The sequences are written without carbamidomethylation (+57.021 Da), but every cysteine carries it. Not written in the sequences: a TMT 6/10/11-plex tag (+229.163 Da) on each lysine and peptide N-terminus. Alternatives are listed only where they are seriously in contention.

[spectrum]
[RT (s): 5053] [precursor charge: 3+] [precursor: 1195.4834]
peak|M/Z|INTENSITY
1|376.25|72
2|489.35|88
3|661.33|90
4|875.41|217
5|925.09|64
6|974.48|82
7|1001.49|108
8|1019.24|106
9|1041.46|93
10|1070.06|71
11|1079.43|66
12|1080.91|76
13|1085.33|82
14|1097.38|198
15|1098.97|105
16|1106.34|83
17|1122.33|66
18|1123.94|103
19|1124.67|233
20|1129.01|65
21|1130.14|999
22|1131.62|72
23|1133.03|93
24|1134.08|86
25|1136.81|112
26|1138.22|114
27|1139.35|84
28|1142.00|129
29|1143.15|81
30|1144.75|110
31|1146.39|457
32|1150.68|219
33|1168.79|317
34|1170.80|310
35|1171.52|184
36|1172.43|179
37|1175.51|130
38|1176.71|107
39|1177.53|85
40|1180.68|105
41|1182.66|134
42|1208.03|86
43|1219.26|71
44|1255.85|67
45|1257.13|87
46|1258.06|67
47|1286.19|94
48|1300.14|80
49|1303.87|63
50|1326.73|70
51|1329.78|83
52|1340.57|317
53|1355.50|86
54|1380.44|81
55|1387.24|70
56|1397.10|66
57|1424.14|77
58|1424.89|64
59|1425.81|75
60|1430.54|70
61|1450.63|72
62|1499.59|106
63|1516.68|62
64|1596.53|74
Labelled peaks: y1 (376.25) | y2 (489.35) | y4 (661.33) | y6 (875.41) | y7 (974.48) | b7-H2O (1001.49) | y16++ (1041.46) | y17++ (1098.97) | b8 (1106.34) | b17++ (1130.14) | y18++ (1182.66) | b20-H3PO4++ (1257.13) | y21++ (1340.57) | b21++ (1355.50) | b22-H2O++ (1397.10) | b25-H3PO4++ (1499.59)
Candidate: VTETEDDSDS[Phospho]DS[Phospho]DDDEDDVHVTIGDIK
Confidence: 55%
Could also be: VTETEDDS[Phospho]DSDS[Phospho]DDDEDDVHVTIGDIK (15%)
Localization is not certain.
Precursor neutral mass: 3583.428 Da

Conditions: The sample was prepared from Homo sapiens. Sample conditions: strain: HEK293T; material: cells; extract: phosphopeptide enrichment (Fe-NTA); fraction: 3. The proteins were cleaved with trypsin. Mass spectrometer Orbitrap Fusion Lumos, fragmentation CID. Low-resolution MS/MS; allow 0.5 m/z on fragment masses.